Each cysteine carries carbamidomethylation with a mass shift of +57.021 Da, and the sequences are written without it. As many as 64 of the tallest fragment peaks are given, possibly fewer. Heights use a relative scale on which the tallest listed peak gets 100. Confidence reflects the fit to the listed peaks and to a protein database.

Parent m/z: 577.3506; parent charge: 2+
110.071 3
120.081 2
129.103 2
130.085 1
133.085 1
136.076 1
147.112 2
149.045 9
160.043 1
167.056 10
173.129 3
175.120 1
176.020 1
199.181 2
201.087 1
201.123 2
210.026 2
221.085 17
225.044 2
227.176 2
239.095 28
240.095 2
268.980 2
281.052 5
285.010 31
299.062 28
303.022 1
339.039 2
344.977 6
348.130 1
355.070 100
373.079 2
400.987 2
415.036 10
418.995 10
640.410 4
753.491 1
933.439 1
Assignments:
* 175.12 = y1
* 640.41 = y6
* 753.49 = y7
* 201.12 = b2
* 173.13 = a2
Putative IDs:
1. SLAELPALLAR, 90%
Chemical formula: C52H92N14O15 | Error: -0.0 ppm | Intensity explained: 4% | Bond coverage: 4 of 10 | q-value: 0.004 | Stretches of unproven order: S1-L2, A3-E4, P6-A10

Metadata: Proteins were subjected to digestion with trypsin. MS/MS acquired on Orbitrap Fusion. Where isotope peaks gave a fragment's charge, it was converted to its singly charged m/z.